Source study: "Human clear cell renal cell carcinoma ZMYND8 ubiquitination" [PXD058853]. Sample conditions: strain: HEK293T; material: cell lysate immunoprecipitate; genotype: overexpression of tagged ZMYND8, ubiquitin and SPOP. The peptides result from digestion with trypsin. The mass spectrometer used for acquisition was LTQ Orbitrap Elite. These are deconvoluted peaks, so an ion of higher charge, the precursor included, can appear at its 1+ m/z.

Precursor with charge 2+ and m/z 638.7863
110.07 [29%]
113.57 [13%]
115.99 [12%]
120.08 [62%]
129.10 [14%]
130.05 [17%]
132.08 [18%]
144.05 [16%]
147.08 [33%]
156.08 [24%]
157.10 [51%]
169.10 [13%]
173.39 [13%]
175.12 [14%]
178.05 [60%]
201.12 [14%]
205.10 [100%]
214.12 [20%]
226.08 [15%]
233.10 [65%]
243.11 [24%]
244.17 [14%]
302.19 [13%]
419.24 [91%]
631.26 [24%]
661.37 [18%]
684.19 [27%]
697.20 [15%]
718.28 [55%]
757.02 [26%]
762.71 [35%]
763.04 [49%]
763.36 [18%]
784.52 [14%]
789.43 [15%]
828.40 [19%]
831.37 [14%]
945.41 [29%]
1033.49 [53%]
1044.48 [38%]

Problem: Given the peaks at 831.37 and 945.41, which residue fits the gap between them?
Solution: The match is asparagine (N): gap 114.04, residue mass 114.04.

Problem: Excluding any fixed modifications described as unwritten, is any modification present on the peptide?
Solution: No.

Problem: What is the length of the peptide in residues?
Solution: It contains 11 residues.

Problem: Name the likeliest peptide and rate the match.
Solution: TMVNISDQTMH [99%]

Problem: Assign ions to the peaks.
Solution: 110.07 [H immonium] | 156.08 [y1] | 205.10 [a2] | 233.10 [b2] | 718.28 [y6] | 831.37 [y7] | 945.41 [y8] | 1044.48 [y9]

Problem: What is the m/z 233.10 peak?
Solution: m/z 233.10 = b2; the first 2 residues (TM), charge 1+.

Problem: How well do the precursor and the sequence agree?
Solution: theoretical_mz=638.7867; error=-0.6 ppm.